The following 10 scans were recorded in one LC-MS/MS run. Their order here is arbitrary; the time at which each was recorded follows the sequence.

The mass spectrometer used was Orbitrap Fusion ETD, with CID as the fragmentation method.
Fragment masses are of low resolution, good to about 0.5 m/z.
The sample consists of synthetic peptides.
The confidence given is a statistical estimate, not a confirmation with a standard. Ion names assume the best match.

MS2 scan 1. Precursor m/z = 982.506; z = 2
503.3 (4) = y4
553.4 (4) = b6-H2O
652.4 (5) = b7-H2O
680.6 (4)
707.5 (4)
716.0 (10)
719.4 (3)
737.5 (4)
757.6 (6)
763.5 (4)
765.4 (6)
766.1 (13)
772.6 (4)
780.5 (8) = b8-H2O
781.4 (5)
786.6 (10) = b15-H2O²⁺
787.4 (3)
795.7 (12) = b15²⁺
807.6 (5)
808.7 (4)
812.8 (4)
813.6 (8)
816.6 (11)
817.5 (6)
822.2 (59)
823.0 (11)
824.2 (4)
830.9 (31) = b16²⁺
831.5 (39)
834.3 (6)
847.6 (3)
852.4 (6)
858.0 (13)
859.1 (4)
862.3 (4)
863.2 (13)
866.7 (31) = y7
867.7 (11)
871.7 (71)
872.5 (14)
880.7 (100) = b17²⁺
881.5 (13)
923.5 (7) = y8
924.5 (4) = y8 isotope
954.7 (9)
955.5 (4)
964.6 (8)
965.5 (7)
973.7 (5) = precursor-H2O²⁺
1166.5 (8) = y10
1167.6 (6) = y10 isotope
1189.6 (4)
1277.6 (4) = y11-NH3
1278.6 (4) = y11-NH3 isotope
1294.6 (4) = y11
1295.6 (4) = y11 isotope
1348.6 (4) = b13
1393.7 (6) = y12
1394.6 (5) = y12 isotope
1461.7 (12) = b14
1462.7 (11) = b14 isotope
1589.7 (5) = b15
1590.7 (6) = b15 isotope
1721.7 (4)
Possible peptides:
1. TEGPSVVQGWGHLLQAVW (0.99)
Recorded at 58.9 min

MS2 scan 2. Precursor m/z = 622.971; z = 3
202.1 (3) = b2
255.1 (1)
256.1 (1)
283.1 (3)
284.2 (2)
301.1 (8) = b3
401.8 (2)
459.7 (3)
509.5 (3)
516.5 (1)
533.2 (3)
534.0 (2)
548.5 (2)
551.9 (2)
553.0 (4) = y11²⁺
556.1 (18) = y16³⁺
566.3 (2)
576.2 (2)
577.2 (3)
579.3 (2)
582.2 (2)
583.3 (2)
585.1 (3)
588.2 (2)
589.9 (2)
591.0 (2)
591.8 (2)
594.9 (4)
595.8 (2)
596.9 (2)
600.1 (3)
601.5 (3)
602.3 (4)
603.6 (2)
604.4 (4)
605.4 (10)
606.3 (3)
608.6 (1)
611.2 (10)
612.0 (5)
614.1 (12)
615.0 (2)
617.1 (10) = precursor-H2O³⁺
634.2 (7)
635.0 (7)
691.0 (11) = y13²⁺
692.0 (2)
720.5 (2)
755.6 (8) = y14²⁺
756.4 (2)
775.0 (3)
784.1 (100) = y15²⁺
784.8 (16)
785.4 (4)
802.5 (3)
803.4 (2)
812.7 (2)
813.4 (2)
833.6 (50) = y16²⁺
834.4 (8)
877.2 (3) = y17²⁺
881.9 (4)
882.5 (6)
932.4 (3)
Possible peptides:
1. NSVGEIYSLQGHGFGSSK (0.99)
Recorded at 32.8 min

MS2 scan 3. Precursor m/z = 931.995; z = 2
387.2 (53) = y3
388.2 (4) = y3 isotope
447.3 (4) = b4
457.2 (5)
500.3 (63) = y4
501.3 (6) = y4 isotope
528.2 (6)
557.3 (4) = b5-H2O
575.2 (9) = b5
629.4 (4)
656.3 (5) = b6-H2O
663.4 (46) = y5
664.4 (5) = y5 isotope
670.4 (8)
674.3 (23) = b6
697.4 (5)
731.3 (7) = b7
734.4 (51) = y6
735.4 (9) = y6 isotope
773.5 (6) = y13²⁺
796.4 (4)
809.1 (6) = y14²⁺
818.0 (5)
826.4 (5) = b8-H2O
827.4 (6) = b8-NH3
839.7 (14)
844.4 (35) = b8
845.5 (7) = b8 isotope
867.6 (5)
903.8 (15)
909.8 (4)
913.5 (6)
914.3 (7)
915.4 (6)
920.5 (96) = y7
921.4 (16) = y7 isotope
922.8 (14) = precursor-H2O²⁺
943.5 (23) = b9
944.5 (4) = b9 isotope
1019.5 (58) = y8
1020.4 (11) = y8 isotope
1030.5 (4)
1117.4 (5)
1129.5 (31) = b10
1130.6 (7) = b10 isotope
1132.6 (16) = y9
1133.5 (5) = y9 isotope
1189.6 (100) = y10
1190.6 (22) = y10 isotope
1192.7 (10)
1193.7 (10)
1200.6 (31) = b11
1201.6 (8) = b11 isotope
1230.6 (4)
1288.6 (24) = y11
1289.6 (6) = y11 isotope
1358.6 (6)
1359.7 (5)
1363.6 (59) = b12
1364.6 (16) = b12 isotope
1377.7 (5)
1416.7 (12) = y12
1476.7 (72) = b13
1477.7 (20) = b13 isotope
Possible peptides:
1. FVAEQVGLVWAYLPDR (0.99)
Recorded at 53.8 min

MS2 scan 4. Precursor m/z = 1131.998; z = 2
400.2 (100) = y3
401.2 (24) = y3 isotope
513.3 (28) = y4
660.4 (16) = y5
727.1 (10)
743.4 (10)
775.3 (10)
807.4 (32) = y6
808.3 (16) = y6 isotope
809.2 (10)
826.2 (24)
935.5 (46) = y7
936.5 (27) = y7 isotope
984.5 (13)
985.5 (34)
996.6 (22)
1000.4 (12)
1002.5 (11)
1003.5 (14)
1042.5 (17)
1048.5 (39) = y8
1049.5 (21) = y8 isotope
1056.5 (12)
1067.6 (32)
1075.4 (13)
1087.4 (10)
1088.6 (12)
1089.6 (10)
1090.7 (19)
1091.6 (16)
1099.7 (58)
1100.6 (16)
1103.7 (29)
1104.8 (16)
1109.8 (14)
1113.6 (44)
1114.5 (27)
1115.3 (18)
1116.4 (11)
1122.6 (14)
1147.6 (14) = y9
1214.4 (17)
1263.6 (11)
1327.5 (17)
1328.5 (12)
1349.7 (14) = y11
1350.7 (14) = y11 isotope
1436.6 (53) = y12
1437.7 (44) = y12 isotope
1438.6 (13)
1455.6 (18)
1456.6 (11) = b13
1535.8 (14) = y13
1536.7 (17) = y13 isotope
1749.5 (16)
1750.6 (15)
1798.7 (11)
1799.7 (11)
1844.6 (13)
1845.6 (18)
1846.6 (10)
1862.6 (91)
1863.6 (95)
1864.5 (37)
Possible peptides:
1. MCCMQMVSSDVLQM[+15.9949]FLPQR (0.99)
Recorded at 49.8 min

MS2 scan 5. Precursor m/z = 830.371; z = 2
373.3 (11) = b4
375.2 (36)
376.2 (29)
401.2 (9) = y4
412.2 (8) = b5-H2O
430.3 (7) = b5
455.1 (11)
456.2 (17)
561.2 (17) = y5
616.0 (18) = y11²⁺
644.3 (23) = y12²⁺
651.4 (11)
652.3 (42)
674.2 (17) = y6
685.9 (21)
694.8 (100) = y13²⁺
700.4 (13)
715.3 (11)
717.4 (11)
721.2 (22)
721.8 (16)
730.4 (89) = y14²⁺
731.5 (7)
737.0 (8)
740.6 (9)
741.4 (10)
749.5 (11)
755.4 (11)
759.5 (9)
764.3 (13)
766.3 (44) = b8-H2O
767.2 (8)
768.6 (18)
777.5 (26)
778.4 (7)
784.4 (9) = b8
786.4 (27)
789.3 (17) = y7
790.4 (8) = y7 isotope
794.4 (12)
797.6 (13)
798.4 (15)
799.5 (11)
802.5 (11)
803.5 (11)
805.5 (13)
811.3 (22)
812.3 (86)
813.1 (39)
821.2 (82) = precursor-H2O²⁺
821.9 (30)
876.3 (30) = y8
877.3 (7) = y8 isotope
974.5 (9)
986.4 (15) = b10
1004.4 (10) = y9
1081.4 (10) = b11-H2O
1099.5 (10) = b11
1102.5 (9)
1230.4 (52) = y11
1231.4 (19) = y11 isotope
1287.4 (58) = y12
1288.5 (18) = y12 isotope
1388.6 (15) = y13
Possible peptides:
1. SLATGPEQSDIC[+57.0215]HTGS (0.99)
Recorded at 23.0 min

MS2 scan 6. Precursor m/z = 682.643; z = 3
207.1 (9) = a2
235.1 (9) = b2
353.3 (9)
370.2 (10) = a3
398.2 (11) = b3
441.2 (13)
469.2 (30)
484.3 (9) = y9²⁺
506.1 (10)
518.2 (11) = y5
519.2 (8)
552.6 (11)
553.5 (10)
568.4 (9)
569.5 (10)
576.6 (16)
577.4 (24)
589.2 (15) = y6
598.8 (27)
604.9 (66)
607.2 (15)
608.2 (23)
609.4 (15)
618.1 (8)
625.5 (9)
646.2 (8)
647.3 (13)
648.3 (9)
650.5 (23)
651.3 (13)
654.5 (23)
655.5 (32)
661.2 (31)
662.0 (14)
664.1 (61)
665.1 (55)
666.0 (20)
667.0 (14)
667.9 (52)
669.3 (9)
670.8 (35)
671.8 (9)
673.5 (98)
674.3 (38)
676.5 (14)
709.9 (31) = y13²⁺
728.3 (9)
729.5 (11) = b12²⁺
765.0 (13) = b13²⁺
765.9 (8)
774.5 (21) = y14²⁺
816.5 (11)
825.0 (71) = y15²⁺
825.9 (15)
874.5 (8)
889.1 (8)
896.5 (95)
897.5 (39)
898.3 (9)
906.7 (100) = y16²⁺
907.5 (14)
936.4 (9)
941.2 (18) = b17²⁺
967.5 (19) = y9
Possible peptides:
1. SFYTESNLHQHLASAGHM[+15.9949] (0.99)
Recorded at 25.4 min

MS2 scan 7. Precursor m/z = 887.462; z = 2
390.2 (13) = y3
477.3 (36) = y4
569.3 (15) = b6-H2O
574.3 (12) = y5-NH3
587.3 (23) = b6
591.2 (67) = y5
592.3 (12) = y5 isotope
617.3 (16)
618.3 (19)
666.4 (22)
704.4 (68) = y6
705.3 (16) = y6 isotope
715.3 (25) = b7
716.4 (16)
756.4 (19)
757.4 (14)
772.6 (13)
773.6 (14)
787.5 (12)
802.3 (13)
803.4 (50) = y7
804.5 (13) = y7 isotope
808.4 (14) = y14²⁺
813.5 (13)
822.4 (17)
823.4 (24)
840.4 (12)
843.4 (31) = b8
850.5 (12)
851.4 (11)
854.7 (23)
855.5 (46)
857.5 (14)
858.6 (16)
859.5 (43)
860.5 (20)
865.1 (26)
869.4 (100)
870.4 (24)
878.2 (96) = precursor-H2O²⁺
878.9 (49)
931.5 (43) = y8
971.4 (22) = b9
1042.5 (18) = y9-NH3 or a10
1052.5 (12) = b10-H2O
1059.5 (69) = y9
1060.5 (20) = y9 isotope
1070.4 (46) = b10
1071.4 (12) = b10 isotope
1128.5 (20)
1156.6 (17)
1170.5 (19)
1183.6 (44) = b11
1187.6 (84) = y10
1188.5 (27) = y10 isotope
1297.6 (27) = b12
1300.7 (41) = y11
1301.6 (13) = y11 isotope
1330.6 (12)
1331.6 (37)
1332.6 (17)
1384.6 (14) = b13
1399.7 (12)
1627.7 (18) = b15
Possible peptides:
1. ASSDLLQQQVLNSGWK (0.99)
Recorded at 40.5 min

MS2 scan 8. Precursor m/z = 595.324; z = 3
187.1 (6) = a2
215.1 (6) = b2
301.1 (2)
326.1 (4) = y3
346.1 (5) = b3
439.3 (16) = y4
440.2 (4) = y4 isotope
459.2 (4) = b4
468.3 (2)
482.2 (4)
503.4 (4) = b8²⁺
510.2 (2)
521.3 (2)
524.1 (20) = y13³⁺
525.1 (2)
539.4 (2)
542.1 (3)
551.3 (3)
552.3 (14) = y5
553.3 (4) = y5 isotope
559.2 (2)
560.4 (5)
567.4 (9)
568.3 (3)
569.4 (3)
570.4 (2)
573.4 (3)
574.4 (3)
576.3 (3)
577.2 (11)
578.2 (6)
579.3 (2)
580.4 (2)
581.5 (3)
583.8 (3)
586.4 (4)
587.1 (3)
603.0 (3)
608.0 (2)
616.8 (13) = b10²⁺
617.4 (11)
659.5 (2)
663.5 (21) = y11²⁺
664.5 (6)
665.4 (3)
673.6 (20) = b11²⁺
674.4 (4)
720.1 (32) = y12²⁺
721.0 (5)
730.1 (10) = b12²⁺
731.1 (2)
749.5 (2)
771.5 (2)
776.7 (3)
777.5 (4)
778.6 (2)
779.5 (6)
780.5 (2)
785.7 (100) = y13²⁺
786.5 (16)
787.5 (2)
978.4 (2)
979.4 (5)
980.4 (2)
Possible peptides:
1. DVMLENFRNLLLVAH (0.99)
Recorded at 54.5 min

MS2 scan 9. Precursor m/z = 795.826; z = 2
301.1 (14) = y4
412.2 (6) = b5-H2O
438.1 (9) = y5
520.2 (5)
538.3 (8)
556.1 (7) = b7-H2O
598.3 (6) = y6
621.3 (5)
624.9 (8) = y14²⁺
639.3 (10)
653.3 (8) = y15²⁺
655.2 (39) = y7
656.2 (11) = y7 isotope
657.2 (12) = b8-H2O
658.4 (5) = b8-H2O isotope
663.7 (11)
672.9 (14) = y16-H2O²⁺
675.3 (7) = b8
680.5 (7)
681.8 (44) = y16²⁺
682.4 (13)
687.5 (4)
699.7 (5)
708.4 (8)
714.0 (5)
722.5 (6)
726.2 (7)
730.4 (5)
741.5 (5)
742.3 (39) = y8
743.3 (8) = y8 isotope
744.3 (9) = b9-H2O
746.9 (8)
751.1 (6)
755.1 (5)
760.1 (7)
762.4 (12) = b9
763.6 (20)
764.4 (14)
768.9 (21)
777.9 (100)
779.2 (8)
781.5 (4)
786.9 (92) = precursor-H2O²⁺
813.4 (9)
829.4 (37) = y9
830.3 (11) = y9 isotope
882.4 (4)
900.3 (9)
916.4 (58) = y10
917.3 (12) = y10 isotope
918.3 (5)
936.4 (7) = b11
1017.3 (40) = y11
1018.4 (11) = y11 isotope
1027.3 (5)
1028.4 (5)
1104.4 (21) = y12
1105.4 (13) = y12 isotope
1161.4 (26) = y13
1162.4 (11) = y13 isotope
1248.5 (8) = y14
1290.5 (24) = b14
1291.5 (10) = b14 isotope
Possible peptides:
1. LDGGSGSTSSSGC[+57.0215]HPGGA (0.99)
Recorded at 12.2 min

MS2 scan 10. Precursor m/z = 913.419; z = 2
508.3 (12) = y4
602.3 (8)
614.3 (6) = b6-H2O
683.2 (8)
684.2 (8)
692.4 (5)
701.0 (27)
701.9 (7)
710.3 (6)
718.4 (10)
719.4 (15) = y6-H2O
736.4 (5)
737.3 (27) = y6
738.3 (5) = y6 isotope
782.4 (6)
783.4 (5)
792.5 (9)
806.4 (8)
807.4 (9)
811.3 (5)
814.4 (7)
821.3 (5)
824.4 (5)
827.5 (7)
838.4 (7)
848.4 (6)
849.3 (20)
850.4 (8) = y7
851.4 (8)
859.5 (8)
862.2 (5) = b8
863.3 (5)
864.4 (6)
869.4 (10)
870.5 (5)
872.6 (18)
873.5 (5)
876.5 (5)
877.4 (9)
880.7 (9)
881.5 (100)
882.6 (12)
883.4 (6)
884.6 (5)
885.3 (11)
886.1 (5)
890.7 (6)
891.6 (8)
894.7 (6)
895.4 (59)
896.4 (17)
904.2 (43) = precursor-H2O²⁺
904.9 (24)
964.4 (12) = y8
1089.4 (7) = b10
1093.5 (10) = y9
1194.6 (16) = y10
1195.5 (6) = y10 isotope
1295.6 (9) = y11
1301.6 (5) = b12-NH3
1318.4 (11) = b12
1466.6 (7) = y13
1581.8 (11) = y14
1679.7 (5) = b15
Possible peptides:
1. PM[+15.9949]DGNTTENINDTFIK (0.99)
Recorded at 32.0 min